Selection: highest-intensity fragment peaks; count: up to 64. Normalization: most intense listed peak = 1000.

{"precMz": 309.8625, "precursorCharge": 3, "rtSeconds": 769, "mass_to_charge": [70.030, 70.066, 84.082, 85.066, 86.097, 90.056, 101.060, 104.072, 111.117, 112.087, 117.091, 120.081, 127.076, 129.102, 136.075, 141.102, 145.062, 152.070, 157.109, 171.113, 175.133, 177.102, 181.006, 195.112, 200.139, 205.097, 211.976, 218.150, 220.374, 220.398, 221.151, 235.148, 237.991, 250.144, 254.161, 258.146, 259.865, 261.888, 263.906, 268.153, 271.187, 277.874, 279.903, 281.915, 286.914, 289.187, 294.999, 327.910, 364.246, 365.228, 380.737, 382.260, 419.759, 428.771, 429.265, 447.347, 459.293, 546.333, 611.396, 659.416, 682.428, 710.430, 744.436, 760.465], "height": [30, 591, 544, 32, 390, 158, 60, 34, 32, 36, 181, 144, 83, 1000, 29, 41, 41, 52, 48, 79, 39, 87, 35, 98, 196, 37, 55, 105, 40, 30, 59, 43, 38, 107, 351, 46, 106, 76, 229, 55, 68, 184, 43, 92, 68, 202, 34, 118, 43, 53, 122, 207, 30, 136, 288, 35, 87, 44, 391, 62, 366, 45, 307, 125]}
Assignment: RPKSGIAKA
Certainty: 99%
Other contenders: nothing close
Mods: none
Calculated mass: 926.5661 Da
Mass error: -0.5 ppm
Bond coverage: 6 of 8
Source protein: Chromodomain-helicase-DNA-binding protein 9 (CHD9, Q3L8U1)
Neutral mass: 926.566 Da
Fragment matches: 70.066 P immonium, 84.082 K-NH3 immonium, 86.097 L/I immonium, 90.056 y1+, 112.087 R-NH3 immonium, 200.139 y2-H2O+, 218.150 y2+, 235.148 b4++, 254.161 b2+, 258.146 internal SGI, 289.187 y3+, 364.246 b3-H2O+, 365.228 b3-NH3+, 382.260 b3+, 459.293 y5+, 546.333 y6+, 710.430 b7+

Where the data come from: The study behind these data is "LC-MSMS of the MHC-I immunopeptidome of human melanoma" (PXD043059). Biological source: Homo sapiens. Experimental condition: extract: MHC class I immunoprecipitated peptides. Prep note: protease digestion skipped. Note that the instrument was orbitrap.